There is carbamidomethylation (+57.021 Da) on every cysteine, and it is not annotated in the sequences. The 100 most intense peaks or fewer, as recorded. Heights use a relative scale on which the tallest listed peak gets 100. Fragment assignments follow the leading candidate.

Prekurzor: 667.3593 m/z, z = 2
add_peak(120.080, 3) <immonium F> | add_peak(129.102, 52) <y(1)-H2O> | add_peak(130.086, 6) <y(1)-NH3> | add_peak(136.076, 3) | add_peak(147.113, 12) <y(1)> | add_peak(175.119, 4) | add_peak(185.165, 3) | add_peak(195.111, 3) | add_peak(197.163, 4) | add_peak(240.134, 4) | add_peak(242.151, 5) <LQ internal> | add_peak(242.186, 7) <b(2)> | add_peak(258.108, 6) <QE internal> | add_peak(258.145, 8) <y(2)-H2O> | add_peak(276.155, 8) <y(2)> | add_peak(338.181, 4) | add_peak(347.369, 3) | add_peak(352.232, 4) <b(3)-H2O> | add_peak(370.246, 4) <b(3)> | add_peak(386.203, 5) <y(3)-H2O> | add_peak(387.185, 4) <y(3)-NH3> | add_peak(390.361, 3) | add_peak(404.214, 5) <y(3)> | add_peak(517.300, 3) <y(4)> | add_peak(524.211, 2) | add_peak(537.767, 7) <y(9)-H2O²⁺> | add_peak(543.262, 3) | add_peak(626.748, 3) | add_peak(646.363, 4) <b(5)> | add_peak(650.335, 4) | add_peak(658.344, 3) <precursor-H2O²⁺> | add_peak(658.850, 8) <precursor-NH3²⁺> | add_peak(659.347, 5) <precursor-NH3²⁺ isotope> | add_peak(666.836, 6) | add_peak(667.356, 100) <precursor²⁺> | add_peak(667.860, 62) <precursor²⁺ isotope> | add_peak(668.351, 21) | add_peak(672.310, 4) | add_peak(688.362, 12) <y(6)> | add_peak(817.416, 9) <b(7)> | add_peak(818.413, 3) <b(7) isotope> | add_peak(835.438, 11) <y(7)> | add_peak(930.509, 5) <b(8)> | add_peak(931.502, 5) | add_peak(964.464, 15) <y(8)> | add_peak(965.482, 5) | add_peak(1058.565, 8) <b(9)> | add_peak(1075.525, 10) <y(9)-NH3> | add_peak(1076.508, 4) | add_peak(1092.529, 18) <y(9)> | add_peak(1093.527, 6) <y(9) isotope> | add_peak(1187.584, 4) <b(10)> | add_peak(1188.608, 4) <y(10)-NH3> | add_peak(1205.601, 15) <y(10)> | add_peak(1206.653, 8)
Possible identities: {"KLQEFGNIQEK": "99%"}
Elemental formula: C59H96N16O19; Mass error: +0.2 ppm; Bonds covered: 9 of 10; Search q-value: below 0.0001; Protein: Very long-chain specific acyl-CoA dehydrogenase, mitochondrial (acdh-12, Q19057); Position in protein: 340-350; Species: Caenorhabditis elegans

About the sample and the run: In terms of species, the sample is from Caenorhabditis elegans. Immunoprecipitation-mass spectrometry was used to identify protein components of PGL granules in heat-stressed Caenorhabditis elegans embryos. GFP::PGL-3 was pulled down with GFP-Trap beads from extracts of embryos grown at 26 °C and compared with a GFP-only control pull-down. The digesting enzyme was trypsin. The mass spectrometer used was Orbitrap Exploris 480, with HCD as the fragmentation method.